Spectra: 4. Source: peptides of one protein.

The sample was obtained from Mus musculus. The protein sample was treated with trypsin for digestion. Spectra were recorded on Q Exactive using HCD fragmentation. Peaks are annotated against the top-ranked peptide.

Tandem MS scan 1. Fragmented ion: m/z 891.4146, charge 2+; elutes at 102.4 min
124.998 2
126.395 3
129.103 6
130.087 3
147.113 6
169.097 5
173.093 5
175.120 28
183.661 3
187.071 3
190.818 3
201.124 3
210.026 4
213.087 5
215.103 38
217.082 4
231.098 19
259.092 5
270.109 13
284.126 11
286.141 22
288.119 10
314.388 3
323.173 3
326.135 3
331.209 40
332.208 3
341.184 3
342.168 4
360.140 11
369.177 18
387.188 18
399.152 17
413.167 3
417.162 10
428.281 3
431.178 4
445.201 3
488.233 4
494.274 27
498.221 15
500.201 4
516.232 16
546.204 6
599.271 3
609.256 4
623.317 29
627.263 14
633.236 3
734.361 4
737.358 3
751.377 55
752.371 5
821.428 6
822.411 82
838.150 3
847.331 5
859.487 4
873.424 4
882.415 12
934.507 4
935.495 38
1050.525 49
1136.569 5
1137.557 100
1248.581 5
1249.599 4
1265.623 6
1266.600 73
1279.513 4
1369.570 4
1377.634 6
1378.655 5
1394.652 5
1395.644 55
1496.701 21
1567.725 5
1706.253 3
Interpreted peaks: y10 (1137.557), y7 (822.411), y11 (1266.600), y6 (751.377), y12 (1395.644), y9 (1050.525), y3 (331.209), y8 (935.495), b2 (215.103), y5 (623.317), y1 (175.120), y4 (494.274), b3 (286.141), y13 (1496.701), internal TE (231.098), b4 (387.188), b4-H2O (369.177), b5 (516.232), b5-H2O (498.221), b6-H2O (627.263), internal DAT-H2O (270.109), parent-H2O²⁺ (882.415), internal TEE (360.140), internal DATE (417.162), internal DAT (288.119), y12-H2O (1377.634), y11-H2O (1248.581), internal AT (173.093), y14 (1567.725), internal EE (259.092), internal TE-H2O (213.087), b8 (847.331), internal ATEE (431.178), internal ES (217.082), internal DA (187.071)
Best candidate: VDATEESDLAQQ[Deamidated]YGVR (0.99)

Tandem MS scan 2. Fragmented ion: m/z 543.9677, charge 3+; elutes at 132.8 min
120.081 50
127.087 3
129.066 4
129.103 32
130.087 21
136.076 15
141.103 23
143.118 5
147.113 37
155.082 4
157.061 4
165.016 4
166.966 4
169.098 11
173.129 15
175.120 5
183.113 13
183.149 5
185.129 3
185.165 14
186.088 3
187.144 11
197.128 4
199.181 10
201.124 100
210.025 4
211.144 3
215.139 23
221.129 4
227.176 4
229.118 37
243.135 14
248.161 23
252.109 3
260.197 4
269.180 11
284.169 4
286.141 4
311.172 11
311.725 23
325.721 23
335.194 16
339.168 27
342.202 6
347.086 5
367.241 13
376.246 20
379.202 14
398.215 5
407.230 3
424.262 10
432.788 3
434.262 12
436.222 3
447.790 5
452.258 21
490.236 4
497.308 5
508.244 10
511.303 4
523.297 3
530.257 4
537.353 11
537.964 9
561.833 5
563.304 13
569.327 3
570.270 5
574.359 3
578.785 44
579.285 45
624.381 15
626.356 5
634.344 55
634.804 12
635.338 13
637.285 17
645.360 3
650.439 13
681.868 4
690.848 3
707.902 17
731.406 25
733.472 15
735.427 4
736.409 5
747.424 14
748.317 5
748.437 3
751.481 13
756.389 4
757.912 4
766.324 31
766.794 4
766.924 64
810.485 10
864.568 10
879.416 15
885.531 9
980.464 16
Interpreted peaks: y13²⁺ (766.924), y1 (147.113), y1-H2O (129.103), y6 (766.324), y12²⁺ (731.406), y2 (248.161), a2 (141.103), b6²⁺ (325.721), y1-NH3 (130.087), b7²⁺ (376.246), y5 (637.285), y8 (980.464), b7-H2O (733.472), y7 (879.416), y3 (379.202), b7-H2O²⁺ (367.241), b6 (650.439), b7 (751.481), b5 (537.353), b5²⁺ (269.180), b2 (169.098), y4 (508.244), b8 (864.568), parent-H2O³⁺ (537.964), y6-H2O (748.317), b10²⁺ (561.833), b9²⁺ (497.308), b11²⁺ (626.356), y11²⁺ (681.868), y4-H2O (490.236), y13-H2O²⁺ (757.912), b8²⁺ (432.788)
Best candidate: PAVRLITLEEEMTK (0.99)

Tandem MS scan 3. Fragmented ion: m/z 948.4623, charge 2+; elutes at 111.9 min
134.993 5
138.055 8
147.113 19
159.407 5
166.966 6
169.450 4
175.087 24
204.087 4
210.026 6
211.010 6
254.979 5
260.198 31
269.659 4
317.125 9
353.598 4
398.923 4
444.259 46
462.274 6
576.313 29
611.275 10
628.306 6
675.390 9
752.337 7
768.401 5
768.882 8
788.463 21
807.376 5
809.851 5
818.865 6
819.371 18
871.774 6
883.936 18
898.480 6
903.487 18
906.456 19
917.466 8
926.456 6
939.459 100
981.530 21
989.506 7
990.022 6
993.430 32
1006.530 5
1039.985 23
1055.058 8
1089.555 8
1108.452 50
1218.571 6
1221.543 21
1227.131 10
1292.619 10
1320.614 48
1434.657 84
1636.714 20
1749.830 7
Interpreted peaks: parent-H2O²⁺ (939.459), b13 (1434.657), b10 (1108.452), b12 (1320.614), y3-H2O (444.259), b9 (993.430), y2 (260.198), y4 (576.313), y6 (788.463), b11 (1221.543), b14 (1636.714), y1 (147.113), y7 (903.487), y15²⁺ (883.936), b11²⁺ (611.275), a12 (1292.619), y5 (675.390), internal NW[Oxidation] (317.125), y9 (1089.555), b15 (1749.830), b14²⁺ (818.865), y3 (462.274), b7 (807.376), b14-H2O²⁺ (809.851)
Best candidate: EYTAGREADDIVNW[Oxidation]LK (0.90)

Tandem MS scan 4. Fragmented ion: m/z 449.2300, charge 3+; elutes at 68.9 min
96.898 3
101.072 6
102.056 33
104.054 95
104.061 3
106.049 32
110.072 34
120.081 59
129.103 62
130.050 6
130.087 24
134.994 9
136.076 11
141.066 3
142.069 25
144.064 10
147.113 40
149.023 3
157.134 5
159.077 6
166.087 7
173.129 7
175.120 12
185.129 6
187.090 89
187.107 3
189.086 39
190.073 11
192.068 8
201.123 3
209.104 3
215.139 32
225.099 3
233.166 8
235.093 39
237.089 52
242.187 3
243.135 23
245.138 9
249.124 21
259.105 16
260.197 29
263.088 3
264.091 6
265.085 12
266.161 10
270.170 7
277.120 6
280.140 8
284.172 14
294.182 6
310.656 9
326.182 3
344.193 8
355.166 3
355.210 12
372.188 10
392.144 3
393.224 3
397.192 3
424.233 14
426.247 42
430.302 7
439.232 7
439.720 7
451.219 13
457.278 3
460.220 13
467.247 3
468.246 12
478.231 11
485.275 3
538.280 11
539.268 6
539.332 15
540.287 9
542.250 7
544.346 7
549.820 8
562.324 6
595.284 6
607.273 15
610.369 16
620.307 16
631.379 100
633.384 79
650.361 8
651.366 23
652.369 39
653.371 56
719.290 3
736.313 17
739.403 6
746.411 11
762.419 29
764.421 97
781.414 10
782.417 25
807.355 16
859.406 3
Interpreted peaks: y1-H2O (129.103), immonium F (120.081), y4 (426.247), y1 (147.113), immonium H (110.072), immonium E (102.056), y1-NH3 (130.087), b6 (736.313), y6 (610.369), b7 (807.355), b5 (607.273), y5 (539.332), y2 (284.172), b4-H2O (460.220), y3 (355.210), b4 (478.231), y2-H2O (266.161), y5²⁺ (270.170), b3²⁺ (166.087), b6-NH3 (719.290)
Best candidate: KSN[Deamidated]FEEALAAHK (0.98)

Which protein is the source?
Protein disulfide-isomerase (P4hb, P09103).

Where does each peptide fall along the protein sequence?
KSNFEEALAAHK (33-44), VDATEESDLAQQYGVR (84-99), EYTAGREADDIVNWLK (117-132), PAVRLITLEEEMTK (315-328).

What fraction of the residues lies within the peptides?
Covered: 58 of 509 residues = 11%.